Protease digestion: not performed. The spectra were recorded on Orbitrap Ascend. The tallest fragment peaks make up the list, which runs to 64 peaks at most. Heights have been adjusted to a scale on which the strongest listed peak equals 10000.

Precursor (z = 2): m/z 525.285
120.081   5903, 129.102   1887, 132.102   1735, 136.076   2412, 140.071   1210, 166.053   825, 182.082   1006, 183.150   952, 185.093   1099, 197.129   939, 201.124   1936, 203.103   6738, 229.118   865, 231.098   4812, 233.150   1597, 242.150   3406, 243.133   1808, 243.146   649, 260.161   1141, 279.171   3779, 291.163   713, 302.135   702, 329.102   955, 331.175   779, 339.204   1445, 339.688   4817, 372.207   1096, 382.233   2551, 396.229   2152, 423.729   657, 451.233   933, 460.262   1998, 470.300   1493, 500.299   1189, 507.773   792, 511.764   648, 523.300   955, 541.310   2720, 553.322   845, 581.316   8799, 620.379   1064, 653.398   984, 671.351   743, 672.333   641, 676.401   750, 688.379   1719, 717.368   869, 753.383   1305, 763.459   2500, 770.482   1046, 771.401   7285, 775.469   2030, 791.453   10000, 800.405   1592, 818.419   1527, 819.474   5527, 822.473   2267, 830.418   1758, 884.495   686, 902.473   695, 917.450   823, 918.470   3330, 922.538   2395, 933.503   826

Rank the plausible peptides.
TEAQNKVFL (prob. 99%)

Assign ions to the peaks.
y1 +L: 132.10
y2 +F: 279.17
y5 +NKV: 620.38
y7 +AQ: 819.47
b2 +TE: 231.10
b3 +A: 302.14
b6 +QNK: 672.33
b7 +V: 771.40
b8 +F: 918.47
a2: 203.10
immonium F: 120.08

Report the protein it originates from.
Voltage-gated chloride channel TMC4 (TMC4, Q7Z404), residues 690 to 698.

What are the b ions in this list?
b2, b3, b6, b7 and b8.

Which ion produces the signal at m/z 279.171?
Peak m/z 279.171 -> y2: the last 2 residues (FL), charge 1+.